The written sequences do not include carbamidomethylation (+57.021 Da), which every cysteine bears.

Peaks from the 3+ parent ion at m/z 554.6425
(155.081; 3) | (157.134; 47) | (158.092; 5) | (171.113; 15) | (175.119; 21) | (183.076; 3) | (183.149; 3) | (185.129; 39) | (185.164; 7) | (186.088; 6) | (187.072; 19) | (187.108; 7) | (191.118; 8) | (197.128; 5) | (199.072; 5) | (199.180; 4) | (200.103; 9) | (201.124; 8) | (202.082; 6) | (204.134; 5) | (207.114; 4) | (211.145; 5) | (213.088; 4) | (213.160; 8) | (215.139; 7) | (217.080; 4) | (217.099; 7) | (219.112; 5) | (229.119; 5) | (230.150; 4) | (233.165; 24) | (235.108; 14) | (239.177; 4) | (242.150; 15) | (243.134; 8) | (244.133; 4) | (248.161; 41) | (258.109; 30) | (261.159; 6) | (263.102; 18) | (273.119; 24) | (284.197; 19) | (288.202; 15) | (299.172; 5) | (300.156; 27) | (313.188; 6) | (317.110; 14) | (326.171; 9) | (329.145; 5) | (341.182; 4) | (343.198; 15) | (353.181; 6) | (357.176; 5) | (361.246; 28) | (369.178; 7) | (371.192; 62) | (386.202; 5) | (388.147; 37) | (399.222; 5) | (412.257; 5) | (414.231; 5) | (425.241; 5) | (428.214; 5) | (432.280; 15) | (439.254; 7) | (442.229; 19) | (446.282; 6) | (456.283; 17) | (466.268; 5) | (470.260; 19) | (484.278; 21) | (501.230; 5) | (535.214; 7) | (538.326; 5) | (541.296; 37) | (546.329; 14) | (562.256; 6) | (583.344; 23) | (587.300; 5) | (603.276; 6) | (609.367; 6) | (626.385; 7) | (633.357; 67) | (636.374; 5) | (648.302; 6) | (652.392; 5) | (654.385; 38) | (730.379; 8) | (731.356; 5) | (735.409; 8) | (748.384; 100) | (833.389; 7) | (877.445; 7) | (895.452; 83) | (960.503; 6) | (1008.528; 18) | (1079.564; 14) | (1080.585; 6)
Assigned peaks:
m/z 248.161: y2 +TK
m/z 361.246: y3 +L
m/z 432.280: y4 +A
m/z 546.329: y5 +N
m/z 633.357: y6 +S
m/z 748.384: y7 +D
m/z 895.452: y8 +F
m/z 1008.528: y9 +L
m/z 1079.564: y10 +A
m/z 185.129: b2 +LA
m/z 242.150: b3 +G
m/z 371.192: b4 +E
m/z 484.278: b5 +I
m/z 583.344: b6 +V
m/z 654.385: b7 +A
m/z 230.150: y2-H2O
m/z 730.379: y7-H2O
m/z 731.356: y7-NH3
m/z 877.445: y8-H2O
m/z 353.181: b4-H2O
m/z 466.268: b5-H2O
m/z 636.374: b7-H2O
m/z 157.134: a2
m/z 343.198: a4
m/z 456.283: a5
m/z 626.385: a7
m/z 158.092: internal-NA-CO
m/z 171.113: internal-VA
m/z 185.164: internal-IV-CO
m/z 186.088: internal-NA
m/z 187.072: internal-GE
m/z 197.128: internal-LT-H2O
m/z 202.082: internal-SN
m/z 213.160: internal-IV
m/z 215.139: internal-LT
m/z 233.165: internal-LF-CO
m/z 235.108: internal-FD-CO
m/z 243.134: internal-EI
m/z 258.109: internal-AGE
m/z 261.159: internal-LF
m/z 263.102: internal-FD
m/z 273.119: internal-SNA
m/z 284.197: internal-IVA
m/z 299.172: internal-NAL
m/z 300.156: internal-GEI
m/z 317.110: internal-DSN
m/z 386.202: internal-SNAL
m/z 388.147: internal-DSNA
m/z 399.222: internal-GEIV
Candidates, best first: {"LAGEIVALFDSNALTK": 0.99}
Formula: C75H124N18O24; Intensity explained: 74%; From protein: Uncharacterized protein (HW564_10985, A0A850LHF8); Residues: 161-176; Observed mass: 1660.906 Da; Residues whose order the peaks leave open: L1-A2, T15-K16

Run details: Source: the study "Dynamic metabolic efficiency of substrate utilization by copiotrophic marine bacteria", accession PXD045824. Organisms in this study: Alteromonas macleodii and Ruegeria pomeroyi DSS-3. Two copiotrophic marine bacteria, Ruegeria pomeroyi DSS-3 and Alteromonas macleodii MIT1002, were grown in batch culture on glucose, acetate, or both at equal carbon equivalents. Growth, uptake, respiration and gene and protein expression were followed through the growth cycle to understand determinants of bacterial growth and carbon use efficiency. Proteomes of biological triplicates were measured by label-free LC-MS/MS. The sample: strain: DSS-3; material: cells; medium: acetate. Proteins were subjected to digestion with trypsin. What were the spectra measured on? Orbitrap Fusion.